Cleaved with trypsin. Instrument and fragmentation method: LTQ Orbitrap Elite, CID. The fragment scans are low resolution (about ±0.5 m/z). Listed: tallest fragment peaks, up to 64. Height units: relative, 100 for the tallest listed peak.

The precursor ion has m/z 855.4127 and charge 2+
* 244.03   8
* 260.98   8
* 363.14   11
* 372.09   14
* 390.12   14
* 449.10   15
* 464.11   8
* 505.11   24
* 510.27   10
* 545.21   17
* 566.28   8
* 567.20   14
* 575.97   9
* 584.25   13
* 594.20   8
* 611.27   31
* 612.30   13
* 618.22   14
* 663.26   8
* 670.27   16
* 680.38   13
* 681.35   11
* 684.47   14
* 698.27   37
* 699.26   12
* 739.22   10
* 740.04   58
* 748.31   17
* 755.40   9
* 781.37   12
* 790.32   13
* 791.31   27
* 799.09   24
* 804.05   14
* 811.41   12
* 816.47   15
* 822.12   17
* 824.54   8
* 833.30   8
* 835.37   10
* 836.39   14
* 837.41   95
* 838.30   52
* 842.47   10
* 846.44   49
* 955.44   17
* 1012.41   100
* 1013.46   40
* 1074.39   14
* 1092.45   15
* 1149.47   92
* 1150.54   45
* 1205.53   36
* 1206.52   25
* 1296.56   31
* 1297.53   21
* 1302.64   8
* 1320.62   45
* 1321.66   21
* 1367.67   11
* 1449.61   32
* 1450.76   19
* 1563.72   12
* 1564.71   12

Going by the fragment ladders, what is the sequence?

Precursor record: m/z 855.4127 | charge 2+ | neutral mass 1708.811 Da.

y fragments, read from the C-terminus, starting with one water and one proton (19.018):
y2 260.98: +241.96 = a mass that would fit E + L/I, or K/Q + N
y3 390.12: +129.14 = E
y4 505.11: +114.99 = D
y5 618.22: +113.11 = L/I
y6 781.37: +163.15 = Y
y8 955.44: +174.07 = maybe S + S
y9 1012.41: +56.97 = G
y10 1149.47: +137.06 = H
y11 1296.56: +147.09 = F
y12 1367.67: +71.11 = A
From the end of the y ladder to the whole peptide (MH+): 342.15 = a mass that would fit R + W

Stepping through the b ions from the N-terminus, beginning from a proton (1.007):
b(n) 698.27: +697.26 = unidentified residues
b(n) 755.40: +57.13 = G
b(n) 842.47: +87.07 = S
b(n) 1092.45: +249.98 = a mass that would fit H + L/I, or S + Y
b(n) 1205.53: +113.08 = L/I
b(n) 1320.62: +115.09 = D
b(n) 1449.61: +128.99 = E
b(n) 1563.72: +114.11 = N
From: last b ion; to: whole peptide (MH+ - H2O); difference: 128.09 = K/Q

Between the cleavages of b 842.47 and y 781.37, by the precursor mass: 86.99 = S

So far the sequence reads [342.15]AFHGSSYLDEN(K/Q), with masses in place of the unread parts. Any L could be I.

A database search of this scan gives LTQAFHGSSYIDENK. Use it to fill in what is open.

The gap of 342.15 is LTQ, calculated 342.190.
Total: 1708.806 Da calculated, 1708.811 Da from the precursor.

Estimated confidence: 99%
Fragment assignments: [(244.03, "y2-NH3+"), (260.98, "y2+"), (372.09, "y3-H2O+"), (390.12, "y3+"), (505.11, "y4+"), (618.22, "y5+"), (670.27, "a6+"), (680.38, "b6-H2O+"), (684.47, "y12++"), (698.27, "b6+"), (699.26, "b6+ iso1"), (748.31, "y13++"), (755.40, "b7+"), (781.37, "y6+"), (799.09, "y14++"), (824.54, "b8-H2O+"), (842.47, "b8+"), (846.44, "precursor-H2O++"), (955.44, "y8+"), (1012.41, "y9+"), (1013.46, "y9+ iso1"), (1074.39, "b10-H2O+"), (1092.45, "b10+"), (1149.47, "y10+"), (1150.54, "y10+ iso1"), (1205.53, "b11+"), (1206.52, "b11+ iso1"), (1296.56, "y11+"), (1297.53, "y11+ iso1"), (1302.64, "b12-H2O+"), (1320.62, "b12+"), (1321.66, "b12+ iso1"), (1367.67, "y12+"), (1449.61, "b13+"), (1450.76, "b13+ iso1"), (1563.72, "b14+"), (1564.71, "b14+ iso1")]